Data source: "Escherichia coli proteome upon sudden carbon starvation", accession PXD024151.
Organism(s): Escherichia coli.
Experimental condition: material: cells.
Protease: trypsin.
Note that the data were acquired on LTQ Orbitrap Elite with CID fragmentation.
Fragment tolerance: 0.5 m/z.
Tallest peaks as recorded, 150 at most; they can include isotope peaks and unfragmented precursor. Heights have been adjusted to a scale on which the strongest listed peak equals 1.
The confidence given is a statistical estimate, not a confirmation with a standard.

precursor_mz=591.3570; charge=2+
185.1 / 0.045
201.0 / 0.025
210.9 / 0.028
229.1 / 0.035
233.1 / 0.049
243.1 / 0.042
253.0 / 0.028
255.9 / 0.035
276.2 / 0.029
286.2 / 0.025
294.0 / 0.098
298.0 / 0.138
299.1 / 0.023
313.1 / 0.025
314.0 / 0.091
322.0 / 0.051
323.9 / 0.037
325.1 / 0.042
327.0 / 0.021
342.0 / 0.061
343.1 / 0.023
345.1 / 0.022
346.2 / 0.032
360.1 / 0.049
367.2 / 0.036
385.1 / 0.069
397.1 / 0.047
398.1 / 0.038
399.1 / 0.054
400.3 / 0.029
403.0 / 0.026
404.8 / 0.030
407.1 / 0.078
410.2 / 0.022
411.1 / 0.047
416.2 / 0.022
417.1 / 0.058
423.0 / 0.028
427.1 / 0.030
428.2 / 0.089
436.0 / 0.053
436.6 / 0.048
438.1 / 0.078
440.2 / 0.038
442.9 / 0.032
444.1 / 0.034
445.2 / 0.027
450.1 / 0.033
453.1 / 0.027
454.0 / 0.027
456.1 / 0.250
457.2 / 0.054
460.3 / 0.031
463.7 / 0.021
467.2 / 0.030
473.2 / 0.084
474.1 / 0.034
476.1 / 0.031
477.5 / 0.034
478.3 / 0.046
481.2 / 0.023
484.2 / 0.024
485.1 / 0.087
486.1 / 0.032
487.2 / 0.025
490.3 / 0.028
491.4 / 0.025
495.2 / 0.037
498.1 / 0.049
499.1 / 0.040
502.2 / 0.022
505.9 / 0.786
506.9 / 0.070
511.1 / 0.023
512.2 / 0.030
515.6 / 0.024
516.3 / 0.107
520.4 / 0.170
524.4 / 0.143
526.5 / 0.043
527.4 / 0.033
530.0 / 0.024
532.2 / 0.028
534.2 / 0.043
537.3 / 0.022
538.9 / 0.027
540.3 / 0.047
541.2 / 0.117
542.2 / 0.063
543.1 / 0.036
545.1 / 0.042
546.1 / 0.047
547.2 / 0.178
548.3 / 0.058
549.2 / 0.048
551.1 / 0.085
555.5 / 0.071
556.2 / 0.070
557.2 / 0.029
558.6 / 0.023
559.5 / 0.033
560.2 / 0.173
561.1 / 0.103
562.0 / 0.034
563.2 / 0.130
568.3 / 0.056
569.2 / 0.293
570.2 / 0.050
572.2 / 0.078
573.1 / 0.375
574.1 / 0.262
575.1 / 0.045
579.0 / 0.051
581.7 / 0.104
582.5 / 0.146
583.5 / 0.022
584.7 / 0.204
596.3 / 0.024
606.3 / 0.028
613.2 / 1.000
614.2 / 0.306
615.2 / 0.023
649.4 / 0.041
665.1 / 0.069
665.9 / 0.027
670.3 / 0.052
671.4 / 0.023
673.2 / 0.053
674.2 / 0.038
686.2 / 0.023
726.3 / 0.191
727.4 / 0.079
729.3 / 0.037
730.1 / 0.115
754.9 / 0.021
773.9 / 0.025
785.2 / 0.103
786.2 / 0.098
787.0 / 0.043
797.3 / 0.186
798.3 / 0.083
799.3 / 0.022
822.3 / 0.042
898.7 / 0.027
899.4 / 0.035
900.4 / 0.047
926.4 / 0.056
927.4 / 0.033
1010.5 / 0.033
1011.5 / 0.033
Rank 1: AALEALPGVGRK
Certainty: 0.99
PTMs: none | Chemical formula: C52H92N16O15 | Monoisotopic mass: 1180.6928 Da | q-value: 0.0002 | Residues the ladder does not order: G8-V9, G10-K12
Ion assignments:
360.1: y3
516.3: y5
613.2: y6
726.3: y7
797.3: y8
926.4: y9
520.4: y10++
255.9: b3
385.1: b4
456.1: b5
569.2: b6
822.3: b9
438.1: b5-H2O
551.1: b6-H2O
428.2: a5
541.2: a6
582.5: p-H2O++
457.2: b5 iso1
570.2: b6 iso1
614.2: y6 iso1
727.4: y7 iso1
798.3: y8 iso1
927.4: y9 iso1